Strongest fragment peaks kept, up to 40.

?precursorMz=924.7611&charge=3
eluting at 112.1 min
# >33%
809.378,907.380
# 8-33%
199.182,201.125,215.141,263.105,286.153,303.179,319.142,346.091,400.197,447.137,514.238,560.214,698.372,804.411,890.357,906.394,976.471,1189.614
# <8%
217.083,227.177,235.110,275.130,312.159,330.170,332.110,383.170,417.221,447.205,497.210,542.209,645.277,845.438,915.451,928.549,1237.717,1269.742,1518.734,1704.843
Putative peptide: ITDDDLTMYWDDVKEQPFLQYH
Reliability: 0.90
PTMs: none
Elemental formula: C126H178N28O41S
Calculated mass: 2771.2425 Da
Precursor mass error: +6.8 ppm
Matched intensity: 30%
Bonds covered: 8 of 21
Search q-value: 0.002
Peptide ends: one end was not made by the enzyme
Order not fixed by the main ion series: I1-T2, D4-Y9, D11-V13, K14-Q16, P17-L19, Y21-H22
Fragment ions: y2 = 319.142, y3 = 447.205, y6 = 804.411, y9 = 1189.614, y12 = 1518.734, y13 = 1704.843, b2 = 215.141, b3 = 330.170, y7-NH3 = 915.451, b3-H2O = 312.159, b5-H2O = 542.209, int TDD = 332.110, int DDD = 346.091, int TDDD = 447.137

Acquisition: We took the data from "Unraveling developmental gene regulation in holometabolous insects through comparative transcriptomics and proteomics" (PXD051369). This sample is of Bombyx mori origin. Sample conditions: material: whole animal; time: egg, freshly laid (white); stage: egg. Peptides were generated by digestion with trypsin. Acquisition details: instrument Orbitrap Exploris 480, fragmentation HCD.